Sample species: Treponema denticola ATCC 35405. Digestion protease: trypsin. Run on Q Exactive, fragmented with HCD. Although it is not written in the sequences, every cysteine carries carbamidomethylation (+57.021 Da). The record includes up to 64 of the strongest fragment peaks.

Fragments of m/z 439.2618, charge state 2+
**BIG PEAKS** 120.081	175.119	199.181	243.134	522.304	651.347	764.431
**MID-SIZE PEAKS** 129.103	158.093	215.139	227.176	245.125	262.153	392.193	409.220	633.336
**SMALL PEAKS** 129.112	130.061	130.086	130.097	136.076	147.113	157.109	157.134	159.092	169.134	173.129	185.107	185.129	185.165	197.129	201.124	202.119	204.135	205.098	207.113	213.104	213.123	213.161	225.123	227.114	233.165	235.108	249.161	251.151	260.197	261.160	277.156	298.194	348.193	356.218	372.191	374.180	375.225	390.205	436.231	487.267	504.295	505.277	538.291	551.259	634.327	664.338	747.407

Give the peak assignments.
120.081 F immonium; 129.112 R immonium; 157.109 y1-H2O; 158.093 y1-NH3; 175.119 y1; 199.181 a2; 207.113 int(FS-CO); 215.139 int(LE-CO); 225.123 int(LE-H2O); 227.176 b2; 233.165 int(LF-CO); 235.108 int(FS); 243.134 int(LE); 245.125 y2-NH3; 261.160 int(LF); 262.153 y2; 348.193 int(LFS); 356.218 b3; 372.191 int(ELF-H2O); 390.205 int(ELF); 392.193 y3-NH3; 409.220 y3; 504.295 y4-H2O; 505.277 y4-NH3; 522.304 y4; 633.336 y5-H2O; 651.347 y5; 747.407 y6-NH3; 764.431 y6

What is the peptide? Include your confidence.
ILELFSR [very high, 99%]

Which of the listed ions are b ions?
b2 and b3.

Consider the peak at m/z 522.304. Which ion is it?
At m/z 522.304 the ion is y4, which denotes the last 4 residues (LFSR), charge 1+.

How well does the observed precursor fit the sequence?
The theoretical m/z is 439.2607, which gives an error of +2.4 ppm.

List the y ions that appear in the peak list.
y1, y2, y3, y4, y5 and y6.